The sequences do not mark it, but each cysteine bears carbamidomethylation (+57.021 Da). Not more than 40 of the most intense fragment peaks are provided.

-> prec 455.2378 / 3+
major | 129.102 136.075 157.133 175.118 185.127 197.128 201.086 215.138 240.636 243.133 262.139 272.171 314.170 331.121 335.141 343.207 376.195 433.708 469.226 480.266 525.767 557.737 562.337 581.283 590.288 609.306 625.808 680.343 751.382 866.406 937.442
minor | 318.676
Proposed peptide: LAELADAAEHAPR
Confidence: very high
Mods: none
Formula: C58H94N18O20
Precursor error: +1.8 ppm
Bond coverage: 12 of 12
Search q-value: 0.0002
Organism: Mycolicibacterium smegmatis
Neutral mass: 1362.692 Da
Order not shown by the fragments: none
Interpreted peaks: 157.13 (a2) | 175.12 (y1) | 185.13 (b2) | 201.09 (int AE) | 215.14 (int EL-CO) | 240.64 (y4 2+) | 243.13 (int EL) | 272.17 (y2) | 314.17 (b3) | 343.21 (y3) | 376.20 (y7 2+) | 433.71 (y8 2+) | 469.23 (y9 2+) | 480.27 (y4) | 525.77 (y10 2+) | 581.28 (y11-H2O 2+) | 590.29 (y11 2+) | 609.31 (y5) | 625.81 (y12 2+) | 680.34 (y6) | 751.38 (y7) | 866.41 (y8) | 937.44 (y9)

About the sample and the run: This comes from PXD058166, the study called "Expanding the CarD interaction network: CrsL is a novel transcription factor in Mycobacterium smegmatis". Taxon: Mycolicibacterium smegmatis. FLAG pull-downs were used to find interaction partners of the essential transcription factor CarD and of ApeB in Mycobacterium smegmatis. Eluates from CarD-FLAG, ApeB-FLAG and untagged wild-type strains were analysed at exponential and stationary growth phase, one run each. Experimental condition: material: cells; genotype: CarD-FLAG; treatment: anhydrotetracycline induction; dose: 1 ng/mL anhydrotetracycline; time: stationary phase (24 h); medium: Middlebrook 7H9 with 0.2% glycerol and 0.05% Tween 80; extract: anti-FLAG immunoprecipitation eluate. Proteins were subjected to digestion with trypsin. Setup: Orbitrap Fusion Lumos, HCD.